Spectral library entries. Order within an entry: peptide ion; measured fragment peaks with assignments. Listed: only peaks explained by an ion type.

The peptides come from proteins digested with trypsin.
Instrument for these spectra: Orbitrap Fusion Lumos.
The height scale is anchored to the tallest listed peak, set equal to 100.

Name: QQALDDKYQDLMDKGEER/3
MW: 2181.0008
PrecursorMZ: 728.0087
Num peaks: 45
157.133 13 AL-CO internal
175.119 43 y1
185.128 9 AL internal
239.114 27 b2-H2O
240.098 70 b2-NH3
244.130 21 DK internal
257.125 16 b2
300.157 9 ALD internal
304.162 54 y2
309.664 12 y5^2
310.151 14 b3-H2O
311.135 63 b3-NH3
407.156 9 YQD internal
423.236 11 b4-H2O
432.697 12 y7^2
489.239 22 y8^2
490.226 69 y4
538.264 17 b5-H2O
602.270 11 y10-NH3^2
618.321 100 y5
653.292 26 b6-H2O
692.315 17 y11^2
716.328 24 y6-NH3
722.005 33 precursor-H2O^3
722.338 76 precursor-NH3^3
733.348 84 y6
781.382 12 b7-H2O
813.876 25 y13^2
862.390 10 y14-H2O^2
862.880 10 y14-NH3^2
864.389 80 y7
871.394 35 y14^2
871.890 41 y14^2 13C
927.928 18 y15^2
928.431 23 y15^2 13C
945.433 9 b8-NH3
954.941 10 y16-NH3^2
963.451 29 y16^2
963.950 40 y16^2 13C
977.472 52 y8
1092.501 66 y9
1188.526 26 b10-NH3
1203.535 21 y10-NH3
1220.557 37 y10
1383.623 41 y11
How sure: almost certain, 99%

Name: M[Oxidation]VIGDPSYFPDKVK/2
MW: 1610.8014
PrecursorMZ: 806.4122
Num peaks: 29
136.075 18 imm Y
147.113 18 y1
171.113 4 IG internal
183.113 7 b2-CH4SO
185.092 6 PS internal
213.087 7 DP internal
219.116 96 a2
244.130 6 DK internal
247.111 52 b2
286.142 6 IGD internal
296.198 11 b3-CH4SO
332.198 4 a3
341.183 23 PDK internal
348.157 7 PSY internal
360.196 32 b3
374.278 11 y3
440.250 15 PDKV internal
488.253 7 FPDK internal
532.242 7 b5
540.790 9 y9^2
586.357 57 y5
733.426 19 y6
896.488 8 y7
983.516 10 y8
1062.560 8 y9-H2O
1080.576 100 y9
1195.593 6 y10
1252.623 40 y11
1365.703 18 y12
How sure: almost certain, 99%

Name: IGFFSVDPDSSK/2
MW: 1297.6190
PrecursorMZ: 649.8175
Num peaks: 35
120.081 93 imm F
129.102 8 y1-H2O
130.086 3 y1-NH3
143.118 4 a2
147.113 5 y1
171.113 13 b2
177.102 6 GF-CO internal
187.107 2 SV internal
205.098 4 GF internal
207.113 3 FS-CO internal
213.087 4 DP internal
234.145 4 y2
235.108 4 FS internal
267.149 17 FF-CO internal
295.144 5 FF internal
300.120 4 PDS internal
318.182 18 b3
321.177 16 y3
328.114 2 DPD internal
352.166 3 GFF internal
387.151 3 PDSS internal
436.206 4 y4
439.197 2 GFFS internal
449.202 4 FSVD internal
515.246 8 y5-H2O
533.257 100 y5
630.274 3 y6-H2O
747.352 18 y7
816.372 3 y8-H2O
834.383 60 y8
963.446 4 y9-H2O
981.452 42 y9
1128.518 6 y10
1167.533 2 y11-H2O
1185.541 28 y11
How sure: almost certain, 99%